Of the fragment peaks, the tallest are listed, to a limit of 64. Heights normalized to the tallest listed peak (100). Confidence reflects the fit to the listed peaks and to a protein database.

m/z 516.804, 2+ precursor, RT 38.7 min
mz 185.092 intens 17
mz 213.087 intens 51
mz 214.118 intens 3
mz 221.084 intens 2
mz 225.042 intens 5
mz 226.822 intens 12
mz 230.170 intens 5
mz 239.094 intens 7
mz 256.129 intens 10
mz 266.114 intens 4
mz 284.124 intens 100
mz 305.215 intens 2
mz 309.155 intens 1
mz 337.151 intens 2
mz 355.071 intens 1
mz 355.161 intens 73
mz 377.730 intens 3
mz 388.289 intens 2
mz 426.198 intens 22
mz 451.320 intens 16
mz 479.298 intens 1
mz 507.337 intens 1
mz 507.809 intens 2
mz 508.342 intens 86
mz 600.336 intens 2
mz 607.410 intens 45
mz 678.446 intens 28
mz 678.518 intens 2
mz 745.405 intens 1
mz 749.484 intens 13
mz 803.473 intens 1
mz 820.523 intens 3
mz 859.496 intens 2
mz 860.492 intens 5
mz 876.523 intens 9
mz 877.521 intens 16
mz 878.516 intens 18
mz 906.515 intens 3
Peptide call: DPAAVQK[TMTpro]
Conf.: fairly high, 85%
Mods: a TMTpro tag on K7
Molecular formula: C39[13C]7H78N10[15N]2O14
Calculated mass: 1031.5936 Da
Intensity explained: 55%
Cleavages seen: 4 of 6
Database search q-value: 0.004
From protein: tRNA-dihydrouridine synthase (Bd0136, Q6MRF1)
Location: 117-123
Protein's organism: Bdellovibrio bacteriovorus
Stretches of unproven order: D1-P2, V5-Q6
Ion assignments:
mz 185.092 intens 17 [a2]
mz 213.087 intens 51 [b2]
mz 214.118 intens 3 [?]
mz 221.084 intens 2 [?]
mz 225.042 intens 5 [?]
mz 226.822 intens 12 [?]
mz 230.170 intens 5 [?]
mz 239.094 intens 7 [?]
mz 256.129 intens 10 [a3]
mz 266.114 intens 4 [b3-H2O]
mz 284.124 intens 100 [b3]
mz 305.215 intens 2 [tag ion]
mz 309.155 intens 1 [?]
mz 337.151 intens 2 [b4-H2O]
mz 355.071 intens 1 [?]
mz 355.161 intens 73 [b4]
mz 377.730 intens 3 [?]
mz 388.289 intens 2 [?]
mz 426.198 intens 22 [?]
mz 451.320 intens 16 [y1]
mz 479.298 intens 1 [?]
mz 507.337 intens 1 [?]
mz 507.809 intens 2 [?]
mz 508.342 intens 86 [?]
mz 600.336 intens 2 [?]
mz 607.410 intens 45 [?]
mz 678.446 intens 28 [y3]
mz 678.518 intens 2 [?]
mz 745.405 intens 1 [?]
mz 749.484 intens 13 [y4]
mz 803.473 intens 1 [?]
mz 820.523 intens 3 [y5]
mz 859.496 intens 2 [?]
mz 860.492 intens 5 [?]
mz 876.523 intens 9 [?]
mz 877.521 intens 16 [?]
mz 878.516 intens 18 [?]
mz 906.515 intens 3 [?]

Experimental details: Protein digestion was performed with trypsin. The instrument was Orbitrap Fusion Lumos.